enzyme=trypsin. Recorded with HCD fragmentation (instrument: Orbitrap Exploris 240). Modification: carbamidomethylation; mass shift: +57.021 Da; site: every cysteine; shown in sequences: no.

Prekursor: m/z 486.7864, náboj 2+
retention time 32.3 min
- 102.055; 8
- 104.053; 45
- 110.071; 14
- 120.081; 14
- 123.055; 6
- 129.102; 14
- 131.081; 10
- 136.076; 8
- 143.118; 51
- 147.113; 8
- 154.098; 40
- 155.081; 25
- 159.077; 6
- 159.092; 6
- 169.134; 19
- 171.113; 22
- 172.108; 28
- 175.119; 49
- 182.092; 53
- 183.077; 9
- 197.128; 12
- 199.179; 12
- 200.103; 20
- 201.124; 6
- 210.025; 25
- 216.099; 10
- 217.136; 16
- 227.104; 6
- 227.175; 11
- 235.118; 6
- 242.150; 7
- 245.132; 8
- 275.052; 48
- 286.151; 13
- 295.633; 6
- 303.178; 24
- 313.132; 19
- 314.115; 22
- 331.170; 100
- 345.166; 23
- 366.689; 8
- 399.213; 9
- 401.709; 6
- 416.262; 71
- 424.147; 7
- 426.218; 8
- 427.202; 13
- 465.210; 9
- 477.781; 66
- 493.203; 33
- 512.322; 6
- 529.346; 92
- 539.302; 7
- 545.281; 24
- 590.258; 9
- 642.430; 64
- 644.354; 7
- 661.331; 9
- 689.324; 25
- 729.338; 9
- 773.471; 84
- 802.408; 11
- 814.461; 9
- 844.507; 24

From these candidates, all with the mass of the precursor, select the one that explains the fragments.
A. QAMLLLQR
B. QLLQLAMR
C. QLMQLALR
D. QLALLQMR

Candidate A, QAMLLLQR. How many b and y ions does each candidate match? 8 for A, 3 for B, 3 for C and 3 for D.

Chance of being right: 99%
Identified fragments: 529.346 (y4) | 773.471 (y6) | 416.262 (y3) | 477.781 (p-H2O++) | 642.430 (y5) | 182.092 (b2-H2O) | 175.119 (y1) | 104.053 (imm M) | 172.108 (a2) | 844.507 (y7) | 303.178 (y2) | 314.115 (b3-NH3) | 200.103 (b2) | 313.132 (b3-H2O) | 217.136 (ML-CO internal) | 286.151 (y2-NH3) | 427.202 (b4-NH3) | 199.179 (LL-CO internal) | 227.175 (LL internal) | 183.077 (b2-NH3) | 245.132 (ML internal) | 426.218 (b4-H2O) | 242.150 (LQ internal) | 539.302 (b5-H2O) | 512.322 (y4-NH3)